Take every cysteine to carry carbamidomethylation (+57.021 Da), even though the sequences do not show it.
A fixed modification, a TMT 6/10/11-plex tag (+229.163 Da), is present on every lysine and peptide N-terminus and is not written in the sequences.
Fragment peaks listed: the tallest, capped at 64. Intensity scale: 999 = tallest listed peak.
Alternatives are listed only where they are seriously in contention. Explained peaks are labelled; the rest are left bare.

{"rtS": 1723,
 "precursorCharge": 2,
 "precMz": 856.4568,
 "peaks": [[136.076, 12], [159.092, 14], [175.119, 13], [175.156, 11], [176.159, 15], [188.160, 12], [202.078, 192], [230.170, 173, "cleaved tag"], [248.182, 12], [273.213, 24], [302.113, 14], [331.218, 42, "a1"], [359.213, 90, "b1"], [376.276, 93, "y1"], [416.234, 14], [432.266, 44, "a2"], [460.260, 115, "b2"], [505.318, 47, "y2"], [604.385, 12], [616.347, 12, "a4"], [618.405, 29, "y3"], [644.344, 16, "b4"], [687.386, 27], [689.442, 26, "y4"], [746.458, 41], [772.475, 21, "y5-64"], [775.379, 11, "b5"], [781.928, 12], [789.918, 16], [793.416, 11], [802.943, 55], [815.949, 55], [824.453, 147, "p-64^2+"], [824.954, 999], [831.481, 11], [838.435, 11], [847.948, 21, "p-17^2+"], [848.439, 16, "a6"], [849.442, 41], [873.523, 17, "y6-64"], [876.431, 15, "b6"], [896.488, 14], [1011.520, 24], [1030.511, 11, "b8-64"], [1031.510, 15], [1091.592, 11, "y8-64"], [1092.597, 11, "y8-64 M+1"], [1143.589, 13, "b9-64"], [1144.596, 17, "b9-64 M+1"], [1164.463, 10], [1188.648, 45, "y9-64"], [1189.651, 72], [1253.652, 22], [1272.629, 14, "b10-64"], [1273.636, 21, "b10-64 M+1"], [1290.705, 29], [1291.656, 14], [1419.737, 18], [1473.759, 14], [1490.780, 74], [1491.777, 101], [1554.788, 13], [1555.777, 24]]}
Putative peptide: ETPSMTM(ox)ALEK (confidence 98%)
Formula: C67[13C]8H128N14[15N]2O24S2 | Precursor mass error: +3.1 ppm | Explained intensity: 34% | Cleavages seen: 9 of 10 | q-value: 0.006 | Observed mass: 1710.899 Da | Residues the ladder does not order: P3-S4

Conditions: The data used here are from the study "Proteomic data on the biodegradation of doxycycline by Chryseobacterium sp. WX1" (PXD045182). The sample was taken from Chryseobacterium sp. P567. Recorded for this sample: strain: WX1; material: cells; time: 24 h; medium: doxycycline degradation medium. Digestion protease: trypsin. Mass spectrometer: Orbitrap Exploris 480. Fragmentation method: HCD.